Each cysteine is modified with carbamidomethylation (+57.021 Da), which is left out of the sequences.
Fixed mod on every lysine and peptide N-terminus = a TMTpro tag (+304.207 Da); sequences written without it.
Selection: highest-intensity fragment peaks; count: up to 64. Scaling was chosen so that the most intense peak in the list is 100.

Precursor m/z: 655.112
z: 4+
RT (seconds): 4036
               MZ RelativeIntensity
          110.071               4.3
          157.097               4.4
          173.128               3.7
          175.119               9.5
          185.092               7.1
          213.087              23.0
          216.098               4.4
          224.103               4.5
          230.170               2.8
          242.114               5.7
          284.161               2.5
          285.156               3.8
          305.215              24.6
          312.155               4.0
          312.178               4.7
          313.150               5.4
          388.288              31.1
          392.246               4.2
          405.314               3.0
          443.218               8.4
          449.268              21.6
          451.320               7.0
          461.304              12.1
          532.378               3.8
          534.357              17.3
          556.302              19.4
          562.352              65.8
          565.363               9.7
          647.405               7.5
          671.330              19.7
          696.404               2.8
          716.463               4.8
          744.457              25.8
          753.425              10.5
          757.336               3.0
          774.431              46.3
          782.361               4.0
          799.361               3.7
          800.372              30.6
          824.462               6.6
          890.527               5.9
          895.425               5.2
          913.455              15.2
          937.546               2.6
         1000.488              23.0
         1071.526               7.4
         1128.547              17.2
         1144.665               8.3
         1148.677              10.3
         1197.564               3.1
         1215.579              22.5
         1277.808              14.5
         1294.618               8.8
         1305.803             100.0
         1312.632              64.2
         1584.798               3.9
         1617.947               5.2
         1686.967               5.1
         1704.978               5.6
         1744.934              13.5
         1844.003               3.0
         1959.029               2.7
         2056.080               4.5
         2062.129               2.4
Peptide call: SGLPDVKPSGASLEDIMHR
Certainty: 99%
Modifications: only the fixed ones; Bonds covered: 18 of 18; Observed mass: 2616.419 Da
Fragment annotation: imm(H) = 110.071; internal-PS-CO = 157.097; y1 = 175.119; internal-PS = 185.092; internal-PD = 213.087; internal-SGA = 216.098; internal-PSG-H2O = 224.103; internal-PSG = 242.114; intact tag = 305.215; internal-PDV = 312.155; y2 = 312.178; internal-PSGA = 313.150; b1 = 392.246; y3 = 443.218; b2 = 449.268; internal-VK = 532.378; a3 = 534.357; y4 = 556.302; b3 = 562.352; internal-DVK = 647.405; y5 = 671.330; internal-VKPS = 716.463; internal-PDVK = 744.457; b5 = 774.431; y6-H2O = 782.361; y6 = 800.372; y7 = 913.455; y8 = 1000.488; y9 = 1071.526; y10 = 1128.547; y11-H2O = 1197.564; y11 = 1215.579; a7 = 1277.808; y12-H2O = 1294.618; b7 = 1305.803; y12 = 1312.632; b11 = 1617.947; b12-H2O = 1686.967; b12 = 1704.978; y13 = 1744.934; y14 = 1844.003; y15 = 1959.029; y16 = 2056.080; b15 = 2062.129

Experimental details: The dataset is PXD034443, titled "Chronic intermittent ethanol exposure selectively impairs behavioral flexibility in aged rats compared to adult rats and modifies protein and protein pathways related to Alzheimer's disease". Origin (species): Rattus norvegicus. Conditions of this sample: material: hippocampus; time: aged (70 weeks old at start); tmt mix: ethanol gavage and water gavage rats; fraction: 4. For digestion, trypsin was used. What were the spectra measured on? Q Exactive HF.